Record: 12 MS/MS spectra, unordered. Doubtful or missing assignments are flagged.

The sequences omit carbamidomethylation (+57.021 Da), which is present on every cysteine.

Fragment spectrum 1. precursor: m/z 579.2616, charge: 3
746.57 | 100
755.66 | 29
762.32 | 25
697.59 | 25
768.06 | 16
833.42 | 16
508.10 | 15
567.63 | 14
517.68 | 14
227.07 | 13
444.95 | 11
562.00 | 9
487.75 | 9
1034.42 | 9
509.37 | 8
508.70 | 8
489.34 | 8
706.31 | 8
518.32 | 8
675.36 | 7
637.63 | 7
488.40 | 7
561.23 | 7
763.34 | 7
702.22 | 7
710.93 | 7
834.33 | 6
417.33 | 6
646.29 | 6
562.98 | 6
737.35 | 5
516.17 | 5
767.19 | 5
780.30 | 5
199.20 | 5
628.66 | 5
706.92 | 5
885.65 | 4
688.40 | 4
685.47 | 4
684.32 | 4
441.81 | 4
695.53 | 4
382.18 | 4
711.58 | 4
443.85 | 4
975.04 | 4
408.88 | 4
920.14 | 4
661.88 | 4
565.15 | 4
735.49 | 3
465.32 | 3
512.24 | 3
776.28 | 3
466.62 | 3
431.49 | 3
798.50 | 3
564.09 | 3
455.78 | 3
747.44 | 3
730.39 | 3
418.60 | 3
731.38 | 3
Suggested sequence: LLAFSGLGGSASS(ph)PS(ph)PK
Assignment confidence: 85%
Alternative assignments: LLAFSGLGGSAS(ph)SPS(ph)PK (confidence 10%)
Positional isomers that this scan does not fully resolve.
Modified residues: phosphorylation on S13 and phosphorylation on S15
Mass error: -0.1 ppm
Backbone bonds with an ion: 8 of 16
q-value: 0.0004
Observed mass: 1734.763 Da
Order not fixed by the main ion series: A3-F4, S5-L7, G9-S10, P14-K17
Assignments (top candidate): 199.20 [a(2)], 227.07 [b(2) or y(2)-NH3], 487.75 [b(11)(2+)], 489.34 [y(9)(2+)], 508.10 [y(4)], 517.68 [y(10)(2+)], 646.29 [y(13)(2+)], 675.36 [y(5)], 735.49 [y(7)-H3PO4], 755.66 [y(15)(2+)], 762.32 [y(6)], 763.34 [y(6) iso1], 833.42 [y(7)], 834.33 [y(7) iso1], 1034.42 [y(10)]

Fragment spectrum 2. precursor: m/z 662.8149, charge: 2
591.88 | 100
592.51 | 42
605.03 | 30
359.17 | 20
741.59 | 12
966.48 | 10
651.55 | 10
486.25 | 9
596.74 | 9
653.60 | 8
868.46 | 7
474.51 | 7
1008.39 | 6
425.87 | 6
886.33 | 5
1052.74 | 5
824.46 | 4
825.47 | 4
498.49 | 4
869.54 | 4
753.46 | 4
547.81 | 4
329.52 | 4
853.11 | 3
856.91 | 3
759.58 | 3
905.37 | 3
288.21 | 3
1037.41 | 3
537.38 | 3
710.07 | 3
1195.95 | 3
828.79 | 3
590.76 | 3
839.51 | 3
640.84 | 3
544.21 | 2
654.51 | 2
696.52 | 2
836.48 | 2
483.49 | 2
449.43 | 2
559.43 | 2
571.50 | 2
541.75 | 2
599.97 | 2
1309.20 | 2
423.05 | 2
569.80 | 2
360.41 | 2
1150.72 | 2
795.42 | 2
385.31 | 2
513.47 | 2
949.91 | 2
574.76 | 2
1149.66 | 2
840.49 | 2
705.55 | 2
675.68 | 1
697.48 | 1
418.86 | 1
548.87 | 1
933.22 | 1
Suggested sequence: SLERPTS(ph)DALR
Assignment confidence: 55%
Alternative assignments: SLERPT(ph)SDALR (confidence 40%)
Positional isomers that this scan does not fully resolve.
Observed mass: 1323.615 Da
Assignments (top candidate): 288.21 [y(2)], 359.17 [y(3)], 449.43 [y(8)-H3PO4(2+)], 486.25 [b(4)], 498.49 [y(8)(2+)], 741.59 [y(7)-H3PO4], 753.46 [b(7)-H3PO4], 839.51 [y(7)], 840.49 [y(7) iso1], 868.46 [b(8)-H3PO4], 869.54 [b(8)-H3PO4 iso1], 966.48 [b(8)], 1037.41 [b(9)], 1052.74 [b(10)-H3PO4]

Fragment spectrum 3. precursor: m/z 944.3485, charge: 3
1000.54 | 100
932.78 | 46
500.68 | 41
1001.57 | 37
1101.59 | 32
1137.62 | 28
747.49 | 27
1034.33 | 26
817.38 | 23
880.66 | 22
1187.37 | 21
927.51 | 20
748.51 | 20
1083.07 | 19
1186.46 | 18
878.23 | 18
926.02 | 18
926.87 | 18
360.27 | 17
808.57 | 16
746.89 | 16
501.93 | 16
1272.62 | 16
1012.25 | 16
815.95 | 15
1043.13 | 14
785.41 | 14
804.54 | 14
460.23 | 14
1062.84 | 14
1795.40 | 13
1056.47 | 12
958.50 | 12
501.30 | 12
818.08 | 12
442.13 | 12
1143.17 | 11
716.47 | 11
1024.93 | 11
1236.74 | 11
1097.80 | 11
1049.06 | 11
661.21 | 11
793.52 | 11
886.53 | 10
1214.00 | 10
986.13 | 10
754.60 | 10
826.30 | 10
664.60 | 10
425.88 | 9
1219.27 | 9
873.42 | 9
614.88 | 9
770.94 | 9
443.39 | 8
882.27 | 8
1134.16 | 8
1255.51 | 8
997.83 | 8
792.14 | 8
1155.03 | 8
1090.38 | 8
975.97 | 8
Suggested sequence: DGDGDSGDSDM(ox)DHT(ph)TQTPGVSGAGDAGGR
Assignment confidence: 30%
Alternative assignments: DGDGDSGDSDM(ox)DHTT(ph)QTPGVSGAGDAGGR (confidence 25%); DGDGDSGDS(ph)DM(ox)DHTTQTPGVSGAGDAGGR (confidence 15%); DGDGDSGDSDM(ox)DHTTQT(ph)PGVSGAGDAGGR (confidence 15%)
Positional isomers that this scan does not fully resolve.
Observed mass: 2830.024 Da
Assignments (top candidate): 360.27 [y(4)], 442.13 [b(5)-H2O], 460.23 [b(5)], 500.68 [y(12)(2+)], 747.49 [y(9) or y(16)-H2O(2+)], 873.42 [y(18)-H2O(2+) or y(28)-H3PO4(3+)], 1000.54 [y(12)], 1001.57 [y(12) iso1], 1043.13 [b(20)(2+)], 1101.59 [y(13)], 1134.16 [y(23)-H2O(2+)], 1137.62 [y(24)-H3PO4(2+)], 1143.17 [y(23)(2+)], 1186.46 [y(24)(2+)], 1236.74 [b(25)(2+)], 1272.62 [y(26)(2+)]

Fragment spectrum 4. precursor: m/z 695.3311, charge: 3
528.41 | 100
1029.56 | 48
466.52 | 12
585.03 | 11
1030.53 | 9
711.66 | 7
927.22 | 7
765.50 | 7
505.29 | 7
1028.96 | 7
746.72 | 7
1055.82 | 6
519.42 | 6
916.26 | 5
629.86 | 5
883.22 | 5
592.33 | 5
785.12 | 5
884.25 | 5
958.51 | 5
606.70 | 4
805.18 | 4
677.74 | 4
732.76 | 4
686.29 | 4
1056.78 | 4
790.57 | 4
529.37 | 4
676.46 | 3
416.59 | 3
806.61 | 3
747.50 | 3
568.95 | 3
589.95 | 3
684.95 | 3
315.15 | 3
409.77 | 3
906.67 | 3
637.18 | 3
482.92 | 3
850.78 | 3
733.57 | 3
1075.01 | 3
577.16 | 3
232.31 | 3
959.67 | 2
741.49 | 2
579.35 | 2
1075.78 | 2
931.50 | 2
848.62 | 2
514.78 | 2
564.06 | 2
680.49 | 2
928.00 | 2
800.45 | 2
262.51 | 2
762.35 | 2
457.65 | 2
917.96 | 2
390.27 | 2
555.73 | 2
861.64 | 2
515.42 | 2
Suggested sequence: S(ph)RGSLDGYLPPVVASDASGR
Assignment confidence: 50%
Alternative assignments: SRGS(ph)LDGYLPPVVASDASGR (confidence 45%)
Positional isomers that this scan does not fully resolve.
Observed mass: 2082.971 Da
Assignments (top candidate): 232.31 [y(2)], 390.27 [y(4)], 409.77 [b(8)-H3PO4(2+)], 466.52 [b(9)-H3PO4(2+)], 505.29 [y(5)], 514.78 [b(10)-H3PO4(2+)], 528.41 [y(11)(2+)], 585.03 [y(12)(2+)], 592.33 [y(6)], 741.49 [b(15)-H3PO4(2+)], 762.35 [y(8)], 790.57 [b(15)(2+)], 861.64 [y(9)], 906.67 [b(19)-H3PO4(2+)], 916.26 [b(8)], 931.50 [b(9)-H3PO4], 958.51 [y(10)], 959.67 [y(10) iso1], 1029.56 [b(9)], 1030.53 [b(9) iso1]

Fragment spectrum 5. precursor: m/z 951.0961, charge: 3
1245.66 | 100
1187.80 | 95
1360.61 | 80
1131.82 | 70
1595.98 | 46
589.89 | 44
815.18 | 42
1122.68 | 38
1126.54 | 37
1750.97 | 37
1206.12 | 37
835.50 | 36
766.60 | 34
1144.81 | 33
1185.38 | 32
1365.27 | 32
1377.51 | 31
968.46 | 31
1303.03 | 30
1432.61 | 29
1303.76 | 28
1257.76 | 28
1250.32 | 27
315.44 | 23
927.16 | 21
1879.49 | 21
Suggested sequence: LLSVDQEGGGPSAAELAAADS(ph)ELLDDDL
Assignment confidence: 60%
Alternative assignments: n/a
Observed mass: 2850.266 Da
Assignments: 589.89 [y(5)], 927.16 [b(20)(2+)], 1122.68 [b(23)-H2O(2+)], 1131.82 [b(23)(2+)], 1185.38 [y(10)], 1187.80 [b(24)(2+)], 1245.66 [b(25)(2+)], 1303.03 [b(26)(2+)], 1360.61 [b(27)(2+)]

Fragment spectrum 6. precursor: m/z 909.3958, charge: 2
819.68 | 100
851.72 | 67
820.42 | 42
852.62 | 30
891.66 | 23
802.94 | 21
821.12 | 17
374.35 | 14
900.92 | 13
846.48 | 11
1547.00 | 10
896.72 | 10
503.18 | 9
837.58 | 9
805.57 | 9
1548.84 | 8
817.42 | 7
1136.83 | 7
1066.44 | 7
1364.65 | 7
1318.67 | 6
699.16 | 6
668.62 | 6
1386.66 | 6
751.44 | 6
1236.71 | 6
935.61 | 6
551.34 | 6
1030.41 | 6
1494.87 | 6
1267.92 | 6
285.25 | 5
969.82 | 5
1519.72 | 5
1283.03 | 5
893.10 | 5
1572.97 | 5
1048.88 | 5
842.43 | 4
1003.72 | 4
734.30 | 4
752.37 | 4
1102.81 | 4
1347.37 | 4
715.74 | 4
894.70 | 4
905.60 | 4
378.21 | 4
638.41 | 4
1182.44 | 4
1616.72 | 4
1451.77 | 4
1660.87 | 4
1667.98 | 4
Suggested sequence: RLS(ph)NSNLSSM(ox)EEGAAR
Assignment confidence: 65%
Alternative assignments: RLSNS(ph)NLSSM(ox)EEGAAR (confidence 20%)
Positional isomers that this scan does not fully resolve.
Observed mass: 1816.777 Da
Assignments (top candidate): 374.35 [y(4)], 503.18 [y(5)], 551.34 [b(4)], 638.41 [b(5)], 734.30 [b(6)-H2O], 837.58 [a(7)], 1066.44 [y(10)], 1364.65 [y(13)-NH3]

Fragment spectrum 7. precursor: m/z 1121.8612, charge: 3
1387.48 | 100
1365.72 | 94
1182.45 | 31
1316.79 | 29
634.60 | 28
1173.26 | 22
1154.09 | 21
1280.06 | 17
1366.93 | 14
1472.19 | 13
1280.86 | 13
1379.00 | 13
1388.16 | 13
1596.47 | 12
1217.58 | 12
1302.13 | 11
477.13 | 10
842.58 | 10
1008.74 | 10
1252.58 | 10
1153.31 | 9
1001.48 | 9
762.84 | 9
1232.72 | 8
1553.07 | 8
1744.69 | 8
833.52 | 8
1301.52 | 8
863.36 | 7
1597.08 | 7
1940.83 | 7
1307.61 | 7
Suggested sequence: AAS(ph)IPAPPPPTAEDEGLFWDYGPAAGAPPPPAR
Assignment confidence: 25%
Alternative assignments: AASIPAPPPPTAEDEGLFWDY(ph)GPAAGAPPPPAR (confidence 25%); AASIPAPPPPT(ph)AEDEGLFWDYGPAAGAPPPPAR (confidence 5%)
Positional isomers that this scan does not fully resolve.
Observed mass: 3362.562 Da
Assignments (top candidate): 634.60 [y(6)], 833.52 [y(9)], 1001.48 [y(11)], 1173.26 [b(22)-H2O(2+)], 1182.45 [b(22)(2+)], 1232.72 [y(24)-H2O(2+)], 1301.52 [b(25)(2+)], 1316.79 [b(27)-H3PO4(2+)], 1365.72 [b(27)(2+)], 1387.48 [y(27)(2+)], 1597.08 [b(17)-H3PO4]

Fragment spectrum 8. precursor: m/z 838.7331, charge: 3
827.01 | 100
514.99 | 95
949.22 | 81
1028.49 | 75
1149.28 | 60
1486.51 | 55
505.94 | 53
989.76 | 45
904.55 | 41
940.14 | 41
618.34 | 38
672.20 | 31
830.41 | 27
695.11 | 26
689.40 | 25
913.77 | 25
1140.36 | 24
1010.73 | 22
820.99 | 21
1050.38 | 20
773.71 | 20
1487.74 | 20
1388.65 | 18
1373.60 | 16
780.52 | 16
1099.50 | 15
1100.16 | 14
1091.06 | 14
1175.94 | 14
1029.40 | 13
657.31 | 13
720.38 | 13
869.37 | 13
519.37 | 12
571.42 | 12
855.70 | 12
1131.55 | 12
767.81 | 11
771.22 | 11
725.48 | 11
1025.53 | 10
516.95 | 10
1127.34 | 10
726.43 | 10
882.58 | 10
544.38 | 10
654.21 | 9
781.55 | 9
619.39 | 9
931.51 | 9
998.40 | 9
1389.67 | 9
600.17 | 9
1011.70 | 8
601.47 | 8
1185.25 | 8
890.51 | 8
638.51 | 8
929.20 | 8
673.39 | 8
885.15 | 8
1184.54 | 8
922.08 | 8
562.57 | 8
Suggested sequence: FVNSAVAGSGSGS(ph)GDLPTGTQQVVAK
Assignment confidence: 50%
Alternative assignments: FVNSAVAGSGS(ph)GSGDLPTGTQQVVAK (confidence 40%); FVNSAVAGS(ph)GSGSGDLPTGTQQVVAK (confidence 10%)
Positional isomers that this scan does not fully resolve.
Observed mass: 2513.177 Da
Assignments (top candidate): 514.99 [y(10)(2+)], 519.37 [b(5)], 544.38 [y(5)], 571.42 [y(11)(2+)], 601.47 [b(13)(2+)], 618.34 [b(6)], 619.39 [b(6) iso1], 638.51 [b(15)-H3PO4(2+)], 657.31 [y(13)(2+)], 672.20 [y(6)], 673.39 [y(6) iso1], 689.40 [b(7)], 695.11 [b(16)-H3PO4(2+)], 720.38 [y(15)-H3PO4(2+)], 830.41 [y(8)], 885.15 [y(18)(2+)], 890.51 [b(10)], 904.55 [y(19)-H2O(2+)], 913.77 [y(19)(2+)], 922.08 [b(20)(2+)], 931.51 [y(9)], 940.14 [y(20)-H2O(2+)], 949.22 [y(20)(2+)], 998.40 [y(21)(2+)], 1028.49 [y(10)], 1029.40 [y(10) iso1], 1050.38 [b(22)(2+) or b(23)-H3PO4(2+)], 1099.50 [b(23)(2+)], 1149.28 [b(24)(2+)], 1373.60 [b(15)], 1388.65 [b(16)-H3PO4], 1389.67 [b(16)-H3PO4 iso1], 1486.51 [b(16)]

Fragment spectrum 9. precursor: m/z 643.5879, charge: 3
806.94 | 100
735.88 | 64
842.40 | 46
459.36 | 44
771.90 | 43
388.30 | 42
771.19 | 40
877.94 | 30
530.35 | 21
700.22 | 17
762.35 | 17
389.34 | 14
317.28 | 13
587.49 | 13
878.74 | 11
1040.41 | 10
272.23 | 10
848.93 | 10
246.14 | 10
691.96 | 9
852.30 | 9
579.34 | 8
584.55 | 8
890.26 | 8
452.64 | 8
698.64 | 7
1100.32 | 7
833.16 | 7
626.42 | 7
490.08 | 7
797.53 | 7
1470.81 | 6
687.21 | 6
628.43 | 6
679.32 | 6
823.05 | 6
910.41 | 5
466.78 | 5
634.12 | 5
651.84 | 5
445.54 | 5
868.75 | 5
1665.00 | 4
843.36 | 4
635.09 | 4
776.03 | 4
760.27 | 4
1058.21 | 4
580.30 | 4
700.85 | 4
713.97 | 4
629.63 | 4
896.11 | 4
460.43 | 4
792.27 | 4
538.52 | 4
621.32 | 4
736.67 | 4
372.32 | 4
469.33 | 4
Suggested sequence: TAAQAEGS(ph)DEDEDAAAAAR
Assignment confidence: 90%
Alternative assignments: T(ph)AAQAEGSDEDEDAAAAAR (confidence 10%)
Positional isomers that this scan does not fully resolve.
Modified residues: phosphorylation on S8
Mass error: -0.7 ppm
Backbone bonds with an ion: 9 of 18
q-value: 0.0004
Observed mass: 1927.742 Da
Order not fixed by the main ion series: T1-Q4, A5-E6, G7-E10, D11-D13
Assignments (top candidate): 246.14 [y(2)], 317.28 [y(3)], 372.32 [b(4)], 388.30 [y(4)], 389.34 [y(4) iso1], 445.54 [y(9)(2+)], 459.36 [y(5)], 460.43 [y(5) iso1], 530.35 [y(6)], 628.43 [y(7)-NH3], 679.32 [y(13)(2+)], 700.22 [b(13)(2+)], 735.88 [b(14)(2+)], 762.35 [b(15)-H2O(2+)], 771.19 [b(15)(2+)], 806.94 [b(16)(2+)], 842.40 [b(17)(2+)], 877.94 [b(18)(2+)], 1040.41 [b(10)]

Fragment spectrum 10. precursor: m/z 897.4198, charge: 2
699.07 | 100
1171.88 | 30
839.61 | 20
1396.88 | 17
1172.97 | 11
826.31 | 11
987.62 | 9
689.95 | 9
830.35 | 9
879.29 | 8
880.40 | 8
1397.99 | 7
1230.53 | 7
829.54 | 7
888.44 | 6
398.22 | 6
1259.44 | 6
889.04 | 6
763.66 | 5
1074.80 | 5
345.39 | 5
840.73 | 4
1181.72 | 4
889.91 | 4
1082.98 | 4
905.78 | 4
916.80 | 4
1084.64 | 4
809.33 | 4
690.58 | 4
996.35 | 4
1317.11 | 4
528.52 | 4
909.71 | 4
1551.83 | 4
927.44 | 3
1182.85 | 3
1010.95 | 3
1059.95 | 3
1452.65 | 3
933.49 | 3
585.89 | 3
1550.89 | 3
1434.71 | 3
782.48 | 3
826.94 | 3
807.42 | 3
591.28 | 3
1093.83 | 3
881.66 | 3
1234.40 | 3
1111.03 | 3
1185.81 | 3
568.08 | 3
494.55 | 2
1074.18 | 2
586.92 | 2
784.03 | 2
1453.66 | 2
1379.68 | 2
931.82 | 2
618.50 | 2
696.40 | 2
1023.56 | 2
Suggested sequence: S(ph)TEPQPSASATAAVATPK
Assignment confidence: 95%
Alternative assignments: n/a
Modified residues: phosphorylation on S1
Mass error: +0.3 ppm
Backbone bonds with an ion: 8 of 17
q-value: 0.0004
Observed mass: 1792.825 Da
Order not fixed by the main ion series: S1-T2, P4-Q5, A8-S9, A10-A15, P17-K18
Assignments: 345.39 [y(3)], 398.22 [b(3)], 494.55 [y(11)(2+)], 689.95 [y(15)-H2O(2+)], 699.07 [y(15)(2+)], 763.66 [y(16)(2+)], 807.42 [b(7)], 829.54 [y(9)], 987.62 [y(11)], 1074.80 [y(12)], 1171.88 [y(13)], 1172.97 [y(13) iso1], 1181.72 [b(13)-H3PO4], 1182.85 [b(13)-H3PO4 iso1], 1396.88 [y(15)], 1397.99 [y(15) iso1], 1452.65 [b(16)-H3PO4], 1453.66 [b(16)-H3PO4 iso1], 1550.89 [b(16)], 1551.83 [b(16) iso1]

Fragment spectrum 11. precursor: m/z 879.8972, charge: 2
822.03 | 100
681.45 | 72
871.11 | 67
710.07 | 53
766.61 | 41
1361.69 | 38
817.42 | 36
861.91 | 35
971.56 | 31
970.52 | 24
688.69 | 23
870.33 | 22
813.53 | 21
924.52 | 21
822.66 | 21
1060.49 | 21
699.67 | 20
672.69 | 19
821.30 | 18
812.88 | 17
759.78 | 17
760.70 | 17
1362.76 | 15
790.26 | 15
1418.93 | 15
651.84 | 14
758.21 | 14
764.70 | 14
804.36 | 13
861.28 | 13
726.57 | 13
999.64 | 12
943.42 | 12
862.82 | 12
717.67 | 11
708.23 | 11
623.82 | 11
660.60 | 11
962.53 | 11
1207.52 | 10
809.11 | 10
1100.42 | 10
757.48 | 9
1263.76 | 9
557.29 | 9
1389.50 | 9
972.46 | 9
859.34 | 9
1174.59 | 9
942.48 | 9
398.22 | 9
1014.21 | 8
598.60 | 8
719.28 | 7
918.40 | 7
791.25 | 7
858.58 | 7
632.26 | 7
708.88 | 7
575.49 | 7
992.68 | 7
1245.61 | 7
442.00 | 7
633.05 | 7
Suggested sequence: AGVLGPGFTAAGSS(ph)SM(ox)PR
Assignment confidence: 40%
Alternative assignments: AGVLGPGFTAAGSSS(ph)M(ox)PR (confidence 35%); AGVLGPGFTAAGS(ph)SSM(ox)PR (confidence 20%)
Positional isomers that this scan does not fully resolve.
Observed mass: 1757.780 Da
Assignments (top candidate): 398.22 [b(5)], 575.49 [y(5)-H3PO4], 632.26 [y(13)-H3PO4(2+)], 681.45 [y(13)(2+) or b(8)-H2O], 699.67 [b(8)], 710.07 [y(14)(2+)], 717.67 [y(15)-H3PO4(2+)], 719.28 [y(7)-H3PO4], 766.61 [y(15)(2+)], 817.42 [y(7)], 871.11 [parent-H2O(2+)], 924.52 [b(11)-H2O], 942.48 [b(11) or y(9)-NH3], 962.53 [y(10)-H3PO4], 999.64 [b(12)], 1060.49 [y(10)], 1207.52 [y(11)], 1263.76 [y(13)-H3PO4], 1361.69 [y(13)], 1362.76 [y(13) iso1], 1418.93 [y(14)]

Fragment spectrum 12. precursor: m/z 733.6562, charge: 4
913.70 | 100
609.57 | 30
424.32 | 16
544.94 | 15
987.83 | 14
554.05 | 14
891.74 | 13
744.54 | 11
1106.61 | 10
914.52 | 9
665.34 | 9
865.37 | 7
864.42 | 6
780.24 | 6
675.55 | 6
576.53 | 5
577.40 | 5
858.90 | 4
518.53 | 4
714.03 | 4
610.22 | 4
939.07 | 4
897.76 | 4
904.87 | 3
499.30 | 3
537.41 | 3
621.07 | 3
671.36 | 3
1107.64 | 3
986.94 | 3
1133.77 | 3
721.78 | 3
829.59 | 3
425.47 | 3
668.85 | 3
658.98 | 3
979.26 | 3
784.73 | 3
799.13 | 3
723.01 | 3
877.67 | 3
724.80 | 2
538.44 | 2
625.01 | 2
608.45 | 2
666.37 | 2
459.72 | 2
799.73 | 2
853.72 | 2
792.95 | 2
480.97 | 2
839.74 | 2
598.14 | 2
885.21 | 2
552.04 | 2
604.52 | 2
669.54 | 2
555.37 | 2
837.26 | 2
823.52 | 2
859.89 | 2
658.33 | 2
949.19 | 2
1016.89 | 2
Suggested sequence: IKPVVPAATGTAPAVAPAPAAQLPSAAS(ph)AKK
Assignment confidence: 50%
Alternative assignments: IKPVVPAATGTAPAVAPAPAAQLPS(ph)AASAKK (confidence 40%)
Positional isomers that this scan does not fully resolve.
Observed mass: 2930.596 Da
Assignments (top candidate): 537.41 [b(5)], 554.05 [b(12)(2+)], 609.57 [y(19)(3+)], 744.54 [y(15)(2+)], 829.59 [y(17)(2+)], 877.67 [b(9)], 913.70 [y(19)(2+)], 1106.61 [b(12)], 1107.64 [b(12) iso1]

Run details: Cleaved with trypsin. Tandem mass spectra were obtained on LTQ Orbitrap. Fragment tolerance: 0.5 m/z.